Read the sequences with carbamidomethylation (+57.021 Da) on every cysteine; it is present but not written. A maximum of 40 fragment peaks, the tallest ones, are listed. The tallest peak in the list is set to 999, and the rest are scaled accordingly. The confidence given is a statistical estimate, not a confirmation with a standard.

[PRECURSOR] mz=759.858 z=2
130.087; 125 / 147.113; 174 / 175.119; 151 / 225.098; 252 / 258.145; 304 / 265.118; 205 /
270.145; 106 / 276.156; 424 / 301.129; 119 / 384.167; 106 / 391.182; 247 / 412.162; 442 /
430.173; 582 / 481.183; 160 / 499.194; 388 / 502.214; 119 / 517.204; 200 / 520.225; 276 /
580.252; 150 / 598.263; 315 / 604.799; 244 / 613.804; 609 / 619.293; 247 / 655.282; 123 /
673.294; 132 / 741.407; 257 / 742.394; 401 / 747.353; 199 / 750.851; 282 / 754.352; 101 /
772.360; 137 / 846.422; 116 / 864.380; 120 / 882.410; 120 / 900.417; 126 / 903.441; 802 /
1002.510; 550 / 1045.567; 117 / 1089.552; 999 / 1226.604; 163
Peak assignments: 1089.552 (y10), 903.441 (y8), 613.804 (y11(2+)), 430.173 (b3), 1002.510 (y9), 412.162 (b3-18), 276.156 (y2), 499.194 (b4-18), 598.263 (b5-18), 258.145 (y2-18), 750.851 (prec-18(2+)), 520.225 (y4), 225.098 (internal HS), 619.293 (y5), 391.182 (y3), 604.799 (y11-18(2+)), 265.118 (a2), 517.204 (b4), 747.353 (y6), 147.113 (y1), 1226.604 (y11), 772.360 (b7), 673.294 (b6), 900.417 (b8), 130.087 (y1-17), 655.282 (b6-18), 882.410 (b8-18), 502.214 (y4-18), 301.129 (internal YH), 846.422 (y7), 754.352 (b7-18)
Match: EYHSVGVQVEDEK, probability 99%
Mods: none; Elemental formula: C65H99N17O25; Theoretical neutral mass: 1517.6998 Da; Share of listed intensity explained: 85%; Bonds covered: 11 of 12; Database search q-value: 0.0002; Order taken from the database: E1-Y2

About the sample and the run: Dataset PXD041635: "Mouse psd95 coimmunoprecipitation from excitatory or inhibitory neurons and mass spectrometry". Organism(s): Mus musculus. Conditions of this sample: genotype: PSD95-GFP knock-in, Cre in CaMKII excitatory neurons; neuron type: excitatory; extract: GFP nanobody pull-down of PSD95 complexes. Digestion enzyme: trypsin. Spectra from LTQ, fragmentation method HCD.